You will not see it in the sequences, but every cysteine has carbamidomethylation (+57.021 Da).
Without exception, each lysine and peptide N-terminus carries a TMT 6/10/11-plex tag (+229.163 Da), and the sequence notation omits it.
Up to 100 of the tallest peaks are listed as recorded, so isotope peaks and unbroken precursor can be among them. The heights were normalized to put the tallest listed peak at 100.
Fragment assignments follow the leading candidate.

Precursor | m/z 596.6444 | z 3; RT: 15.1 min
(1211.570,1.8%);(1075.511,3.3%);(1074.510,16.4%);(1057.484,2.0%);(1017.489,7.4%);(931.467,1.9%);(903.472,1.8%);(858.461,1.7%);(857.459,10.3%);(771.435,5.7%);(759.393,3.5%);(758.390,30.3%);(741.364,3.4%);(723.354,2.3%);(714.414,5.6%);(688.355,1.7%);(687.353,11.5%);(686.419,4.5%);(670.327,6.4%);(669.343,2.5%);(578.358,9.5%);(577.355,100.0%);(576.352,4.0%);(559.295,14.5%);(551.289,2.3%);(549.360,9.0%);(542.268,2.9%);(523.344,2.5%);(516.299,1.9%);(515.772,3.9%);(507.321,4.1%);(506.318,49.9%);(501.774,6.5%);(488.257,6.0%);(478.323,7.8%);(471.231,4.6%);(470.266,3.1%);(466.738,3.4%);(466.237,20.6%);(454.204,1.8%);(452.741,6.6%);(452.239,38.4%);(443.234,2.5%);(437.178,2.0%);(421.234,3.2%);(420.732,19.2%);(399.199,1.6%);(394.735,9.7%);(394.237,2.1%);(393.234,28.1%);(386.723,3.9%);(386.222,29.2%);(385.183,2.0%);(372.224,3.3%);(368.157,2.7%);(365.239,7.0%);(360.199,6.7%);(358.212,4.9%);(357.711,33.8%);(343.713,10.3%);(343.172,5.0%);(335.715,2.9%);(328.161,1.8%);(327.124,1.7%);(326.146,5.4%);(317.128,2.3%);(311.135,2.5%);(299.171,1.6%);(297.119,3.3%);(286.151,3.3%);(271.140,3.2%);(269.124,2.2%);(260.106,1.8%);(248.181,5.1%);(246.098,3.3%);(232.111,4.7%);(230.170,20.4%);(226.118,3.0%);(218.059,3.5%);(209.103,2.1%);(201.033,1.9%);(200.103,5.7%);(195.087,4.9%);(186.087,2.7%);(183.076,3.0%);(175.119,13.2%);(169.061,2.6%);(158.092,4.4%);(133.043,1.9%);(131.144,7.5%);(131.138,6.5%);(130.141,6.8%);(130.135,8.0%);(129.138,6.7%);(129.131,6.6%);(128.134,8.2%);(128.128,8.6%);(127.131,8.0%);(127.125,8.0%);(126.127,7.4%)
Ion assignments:
* 175.119 = y1 +R
* 360.199 = y3 +GQ
* 488.257 = y4 +Q
* 559.295 = y5 +A
* 687.353 = y6 +Q
* 758.390 = y7 +A
* 857.459 = y8 +V
* 1017.489 = y9 +C
* 1074.510 = y10 +G
* 1211.570 = y11 +H
* 393.234 = b1 +Y
* 506.318 = b2 +L
* 577.355 = b3 +A
* 714.414 = b4 +H
* 357.711 = b4^2
* 771.435 = b5 +G
* 386.222 = b5^2
* 931.467 = b6 +C
* 466.237 = b6^2
* 515.772 = b7^2 +V
* 551.289 = b8^2 +A
* 158.092 = y1-NH3
* 286.151 = y2-NH3
* 343.172 = y3-NH3
* 471.231 = y4-NH3
* 542.268 = y5-NH3
* 670.327 = y6-NH3
* 741.364 = y7-NH3
* 1057.484 = y10-NH3
* 365.239 = a1
* 478.323 = a2
* 549.360 = a3
* 686.419 = a4
* 903.472 = a6
* 186.087 = int QG
* 195.087 = int HG
* 200.103 = int AQ
* 209.103 = int AH
* 218.059 = int GC
* 232.111 = int CV-CO
* 260.106 = int CV
* 271.140 = int AQA
* 299.171 = int VAQ
* 317.128 = int GCV
* 328.161 = int QAQ
* 385.183 = int QAQG
* 399.199 = int AQAQ
* 133.043 = imm. C(cam)
* 230.170 = intact tag
* 126.127 = reporter
* 127.125 = reporter
* 127.131 = reporter
* 128.128 = reporter
* 128.134 = reporter
* 129.131 = reporter
* 129.138 = reporter
* 130.135 = reporter
* 130.141 = reporter
* 131.138 = reporter
* 131.144 = reporter
* 358.212 = b4^2 iso1
* 386.723 = b5^2 iso1
* 394.237 = b1 iso1
* 466.738 = b6^2 iso1
* 507.321 = b2 iso1
* 578.358 = b3 iso1
* 688.355 = y6 iso1
* 759.393 = y7 iso1
* 858.461 = y8 iso1
* 1075.511 = y10 iso1
Top hit: YLAHGCVAQAQGQR, secure
Molecular formula: C73[13C]4H123N24[15N]O22S
Precursor mass error: +0.8 ppm
Neutral mass: 1786.911 Da
Stretches of unproven order: G12-Q13

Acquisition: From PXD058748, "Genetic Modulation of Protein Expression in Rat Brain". The sample comes from Rattus norvegicus. Experimental condition: material: whole brain. Cleavage enzyme: trypsin. Data were collected with HCD fragmentation on Orbitrap Fusion.